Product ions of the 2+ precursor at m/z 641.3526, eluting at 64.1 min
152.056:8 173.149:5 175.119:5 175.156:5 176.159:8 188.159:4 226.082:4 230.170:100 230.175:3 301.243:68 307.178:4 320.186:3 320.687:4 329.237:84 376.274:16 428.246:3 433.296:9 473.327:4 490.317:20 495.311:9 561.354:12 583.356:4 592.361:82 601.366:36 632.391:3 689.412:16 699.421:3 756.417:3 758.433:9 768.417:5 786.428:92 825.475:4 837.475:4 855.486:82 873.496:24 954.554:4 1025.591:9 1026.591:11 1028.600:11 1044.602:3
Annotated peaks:
cleaved tag: 230.170
a1: 301.243
b1: 329.237
y1: 376.274
y8-98^2+: 428.246
y2: 433.296
y3: 490.317
b3-98: 495.311
y4: 561.354
p-98^2+: 592.361
y5: 632.391
y6: 689.412
y7-98: 758.433
y8-98: 855.486
Best match: (+229.16)-VPS(+79.97)GAAGGK(+229.16) (99%)
Formula: C47[13C]8H95N12[15N]2O18P | Mass error: +0.9 ppm | Explained intensity: 66% | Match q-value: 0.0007 | Protein match: Protein scribble homolog (SCRIB, Q14160) | Position in protein: 1283-1291 | Observed mass: 1280.691 Da

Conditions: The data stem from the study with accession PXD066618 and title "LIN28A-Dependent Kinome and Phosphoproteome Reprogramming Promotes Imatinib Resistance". Sample: Homo sapiens. The study compares the proteome and phosphoproteome of the K562 chronic myeloid leukemia cell line with an imatinib-resistant derivative (ImR), cultured with or without imatinib, to find mediators of tyrosine kinase inhibitor resistance. Further TMT plexes compare ImR cells with LIN28A shRNA knockdown against scrambled control, and K562 cells overexpressing LIN28A against empty vector. Each run is a high-pH fraction of one multiplexed TMT-11plex pool, so conditions are mixed within each run. Digestion enzyme: trypsin. Fragmentation: HCD; instrument: Q Exactive Plus.